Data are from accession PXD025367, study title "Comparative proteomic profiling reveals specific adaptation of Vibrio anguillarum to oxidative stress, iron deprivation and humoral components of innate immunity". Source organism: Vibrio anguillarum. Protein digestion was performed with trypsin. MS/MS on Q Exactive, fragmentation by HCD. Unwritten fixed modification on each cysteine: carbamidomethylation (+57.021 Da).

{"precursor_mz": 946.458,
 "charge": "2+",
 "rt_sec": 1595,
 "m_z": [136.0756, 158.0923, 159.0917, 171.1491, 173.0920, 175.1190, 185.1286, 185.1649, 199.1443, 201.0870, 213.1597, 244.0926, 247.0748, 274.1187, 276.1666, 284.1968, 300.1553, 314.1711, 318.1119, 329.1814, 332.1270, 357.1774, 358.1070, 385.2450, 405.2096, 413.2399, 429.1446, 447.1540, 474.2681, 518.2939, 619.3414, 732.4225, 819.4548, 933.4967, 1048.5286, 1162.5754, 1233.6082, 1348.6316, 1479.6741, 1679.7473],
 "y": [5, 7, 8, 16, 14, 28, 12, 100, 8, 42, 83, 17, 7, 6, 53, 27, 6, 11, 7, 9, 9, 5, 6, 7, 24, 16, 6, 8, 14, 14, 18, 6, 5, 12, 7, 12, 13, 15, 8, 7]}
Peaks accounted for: 185.1649 is a2 | 213.1597 is b2 | 276.1666 is y2 | 201.0870 is internal-AE | 175.1190 is y1 | 284.1968 is b3 | 405.2096 is y3 | 619.3414 is y5 | 413.2399 is b4 | 1348.6316 is y12 | 518.2939 is y4 | 173.0920 is internal-AE-28 | 1233.6082 is y11 | 933.4967 is y8 | 1162.5754 is y10 | 185.1286 is internal-IA | 314.1711 is internal-IAE | 332.1270 is internal-AEM | 447.1540 is internal-AEMD | 1479.6741 is y13 | 385.2450 is a4 | 247.0748 is internal-MD | 318.1119 is internal-MDA | 1679.7473 is y15 | 158.0923 is y1-17 | 1048.5286 is y9 | 732.4225 is y6 | 819.4548 is y7
Call: VIAEMDANDNSLTLETR
Reliability: secure
Modified residues: none
Molecular formula: C77H130N22O31S
Theoretical neutral mass: 1890.8993 Da
Bonds covered: 15 of 16
Precursor neutral mass: 1890.901 Da